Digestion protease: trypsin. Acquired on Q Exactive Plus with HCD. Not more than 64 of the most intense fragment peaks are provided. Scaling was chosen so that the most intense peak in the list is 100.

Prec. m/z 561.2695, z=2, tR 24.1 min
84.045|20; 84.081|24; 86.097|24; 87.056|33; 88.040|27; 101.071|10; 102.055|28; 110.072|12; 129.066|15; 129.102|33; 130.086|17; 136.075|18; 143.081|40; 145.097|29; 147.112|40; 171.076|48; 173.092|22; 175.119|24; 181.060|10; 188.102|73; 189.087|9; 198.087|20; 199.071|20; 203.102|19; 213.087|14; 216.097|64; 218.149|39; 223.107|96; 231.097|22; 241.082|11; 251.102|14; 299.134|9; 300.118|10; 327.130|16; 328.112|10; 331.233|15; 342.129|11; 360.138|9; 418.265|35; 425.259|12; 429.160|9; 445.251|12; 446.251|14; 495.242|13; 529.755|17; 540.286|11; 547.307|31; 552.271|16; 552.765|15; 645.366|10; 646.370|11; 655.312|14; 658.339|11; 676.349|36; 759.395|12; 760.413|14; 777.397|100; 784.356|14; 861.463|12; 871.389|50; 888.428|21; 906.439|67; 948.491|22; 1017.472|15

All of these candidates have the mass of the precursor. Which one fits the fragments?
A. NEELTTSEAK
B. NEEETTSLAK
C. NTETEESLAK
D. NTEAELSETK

The answer is C, NTETEESLAK.

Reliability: 0.99
Labelled peaks: 147.112 is y1; 218.149 is y2; 331.233 is y3; 418.265 is y4; 547.307 is y5; 676.349 is y6; 777.397 is y7; 906.439 is y8; 216.097 is b2; 129.102 is y1-H2O; 130.086 is y1-NH3; 658.339 is y6-H2O; 888.428 is y8-H2O; 495.242 is y9-H2O++; 198.087 is b2-H2O; 199.071 is b2-NH3; 327.130 is b3-H2O; 328.112 is b3-NH3; 429.160 is b4-NH3; 87.056 is a1; 188.102 is a2; 203.102 is internal TE-CO; 213.087 is internal TE-H2O; 231.097 is internal TE; 342.129 is internal ETE-H2O; 360.138 is internal ETE; 84.045 is immonium E-H2O; 84.081 is immonium K-NH3; 86.097 is immonium L/I; 102.055 is immonium E